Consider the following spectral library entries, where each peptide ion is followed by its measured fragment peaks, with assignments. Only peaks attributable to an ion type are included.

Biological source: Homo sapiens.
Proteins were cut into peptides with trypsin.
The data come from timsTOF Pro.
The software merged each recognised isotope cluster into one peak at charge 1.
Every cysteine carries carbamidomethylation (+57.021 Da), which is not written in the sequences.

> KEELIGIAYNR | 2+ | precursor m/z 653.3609
259.09   2 (internal-EE)
369.18   2 (b3-H2O)
372.17   3 (internal-EEL)
387.19   3 (b3)
452.23   4 (y3)
472.28   6 (a4)
482.26   3 (b4-H2O)
483.24   2 (b4-NH3)
500.27   10 (b4)
523.26   12 (y4)
585.36   11 (a5)
613.36   11 (b5)
636.34   9 (y5)
670.38   2 (b6)
676.35   1 (y6-NH3)
693.37   58 (y6)
783.46   5 (b7)
806.46   31 (y7)
854.50   2 (b8)
919.54   18 (y8)
1030.57   2 (y9-H2O)
1048.59   18 (y9)
1159.62   2 (y10-H2O)
1177.62   13 (y10)
1305.72   100 (precursor)
Estimated probability: 99%

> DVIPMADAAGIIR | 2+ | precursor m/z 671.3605
600.39   11 (y6)
662.35   6 (precursor-H2O²⁺)
715.42   14 (y7)
786.45   28 (y8)
917.49   15 (y9)
1014.54   100 (y10)
1127.64   4 (y11)
Estimated probability: 99%